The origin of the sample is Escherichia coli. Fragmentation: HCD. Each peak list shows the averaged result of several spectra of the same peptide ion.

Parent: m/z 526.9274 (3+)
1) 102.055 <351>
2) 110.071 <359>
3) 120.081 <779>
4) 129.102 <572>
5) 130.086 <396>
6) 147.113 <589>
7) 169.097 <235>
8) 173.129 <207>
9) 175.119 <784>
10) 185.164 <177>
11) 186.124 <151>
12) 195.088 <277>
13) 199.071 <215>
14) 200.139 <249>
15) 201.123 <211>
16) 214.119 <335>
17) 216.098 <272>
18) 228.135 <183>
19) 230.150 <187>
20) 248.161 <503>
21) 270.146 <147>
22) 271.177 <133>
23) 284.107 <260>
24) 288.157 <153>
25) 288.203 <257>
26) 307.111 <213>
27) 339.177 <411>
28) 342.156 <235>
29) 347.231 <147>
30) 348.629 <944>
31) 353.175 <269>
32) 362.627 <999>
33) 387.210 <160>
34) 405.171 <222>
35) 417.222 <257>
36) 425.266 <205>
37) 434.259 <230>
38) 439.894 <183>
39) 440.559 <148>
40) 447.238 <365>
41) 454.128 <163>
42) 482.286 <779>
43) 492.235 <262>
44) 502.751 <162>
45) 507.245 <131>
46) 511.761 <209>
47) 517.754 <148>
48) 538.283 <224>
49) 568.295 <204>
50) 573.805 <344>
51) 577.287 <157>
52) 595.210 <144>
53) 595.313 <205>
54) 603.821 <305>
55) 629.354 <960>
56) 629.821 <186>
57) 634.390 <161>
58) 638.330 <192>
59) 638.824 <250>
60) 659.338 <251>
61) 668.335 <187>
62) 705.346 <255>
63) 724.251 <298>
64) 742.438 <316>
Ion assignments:
| m/z | ion |
|---|---|
| 175.119 | y1 +R |
| 288.203 | y2 +L |
| 425.266 | y3 +H |
| 482.286 | y4 +G |
| 629.354 | y5 +F |
| 742.438 | y6 +L |
| 511.761 | y8 2+ +E(+37.96)L |
| 568.295 | y9 2+ +L |
| 603.821 | y10 2+ +A |
| 668.335 | y11 2+ +E |
| 724.251 | b6 |
| 271.177 | y2-NH3 |
| 502.751 | y8-H2O 2+ |
| 595.313 | y10-NH3 2+ |
| 659.338 | y11-H2O 2+ |
| 216.098 | a2 |
| 342.156 | FGH internal |
| 102.055 | E immonium |
| 110.071 | H immonium |
| 120.081 | F immonium |
Call: NEEALELLFGHLR with a potassium ion in place of a proton (+37.956 Da); the site is not settled (very strong)